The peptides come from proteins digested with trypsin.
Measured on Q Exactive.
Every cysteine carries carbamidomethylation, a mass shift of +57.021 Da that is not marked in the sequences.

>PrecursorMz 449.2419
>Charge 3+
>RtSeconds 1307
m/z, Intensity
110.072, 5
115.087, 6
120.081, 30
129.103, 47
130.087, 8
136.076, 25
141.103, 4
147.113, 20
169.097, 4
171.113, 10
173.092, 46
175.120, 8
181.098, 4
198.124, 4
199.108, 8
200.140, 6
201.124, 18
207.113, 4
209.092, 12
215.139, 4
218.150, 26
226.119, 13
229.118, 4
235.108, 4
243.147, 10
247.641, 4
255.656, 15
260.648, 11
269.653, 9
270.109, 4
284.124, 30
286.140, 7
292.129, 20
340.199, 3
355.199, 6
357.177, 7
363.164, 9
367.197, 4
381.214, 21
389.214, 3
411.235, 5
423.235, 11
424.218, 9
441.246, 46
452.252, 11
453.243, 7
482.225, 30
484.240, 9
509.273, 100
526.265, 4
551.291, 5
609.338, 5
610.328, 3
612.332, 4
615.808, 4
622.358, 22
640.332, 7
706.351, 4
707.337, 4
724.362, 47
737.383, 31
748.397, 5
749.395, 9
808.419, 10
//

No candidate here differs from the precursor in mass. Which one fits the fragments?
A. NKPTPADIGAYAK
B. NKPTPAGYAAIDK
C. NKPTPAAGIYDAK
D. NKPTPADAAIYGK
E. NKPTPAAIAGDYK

NKPTPADIGAYAK (A).

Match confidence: 0.99
What each peak is:
509.273  y5
724.362  b7
129.103  y1-H2O
441.246  b4
737.383  y7
482.225  PTPAD internal
284.124  PAD internal
218.150  y2
136.076  imm(Y)
622.358  y6
381.214  y3
147.113  y1
292.129  GAY internal
201.124  y2-NH3
226.119  b2-NH3
452.252  y4
423.235  b4-H2O
260.648  b5-H2O(2+)
243.147  b2
808.419  y8
171.113  IG internal
424.218  b4-NH3
363.164  GAYA internal
269.653  b5(2+)
199.108  PT internal
130.087  y1-NH3
357.177  ADIG internal
286.140  DIG internal
453.243  y9(2+)
200.140  y2-H2O
609.338  b6
411.235  y12(3+)
141.103  PA-CO internal
207.113  AY-CO internal
367.197  PTPA internal
229.118  DI internal
169.097  PA internal
235.108  AY internal
707.337  b7-NH3
706.351  b7-H2O
181.098  PT-H2O internal
340.199  b3